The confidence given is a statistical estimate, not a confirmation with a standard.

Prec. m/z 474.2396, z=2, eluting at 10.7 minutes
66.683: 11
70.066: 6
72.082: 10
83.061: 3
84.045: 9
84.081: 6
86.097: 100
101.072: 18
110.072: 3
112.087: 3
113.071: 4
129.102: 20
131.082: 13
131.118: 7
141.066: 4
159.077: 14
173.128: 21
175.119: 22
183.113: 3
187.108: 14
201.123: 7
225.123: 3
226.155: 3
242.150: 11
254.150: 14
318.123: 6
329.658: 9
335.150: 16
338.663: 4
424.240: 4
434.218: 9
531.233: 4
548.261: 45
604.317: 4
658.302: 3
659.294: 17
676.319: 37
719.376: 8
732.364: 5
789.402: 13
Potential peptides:
#1 ASLQNVC[+57.0215]R (confidence 99%)
Monoisotopic mass: 946.4654 Da
Precursor error: -0.8 ppm
Cleavages seen: 6 of 7
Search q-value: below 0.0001
Organism: Myxococcus xanthus
Order not shown by the fragments: A1-S2
Labelled peaks: imm. V = 72.082, imm. Q-NH3 = 84.045, imm. L/I = 86.097, imm. Q = 101.072, imm. R-NH3 = 112.087, a2 = 131.082, b2-H2O = 141.066, b2 = 159.077, internal SL-CO = 173.128, y1 = 175.119, internal SL-H2O = 183.113, internal SL = 201.123, internal LQ = 242.150, b3-H2O = 254.150, y2-NH3 = 318.123, y2 = 335.150, y5 2+ = 338.663, y3 = 434.218, y4-NH3 = 531.233, y4 = 548.261, y5-NH3 = 659.294, y5 = 676.319, y6 = 789.402

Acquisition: The biological material was derived from Myxococcus xanthus DK 1622. Recorded for this sample: strain: DK1622 derivative. Proteins were subjected to digestion with trypsin. The instrument used was Q Exactive.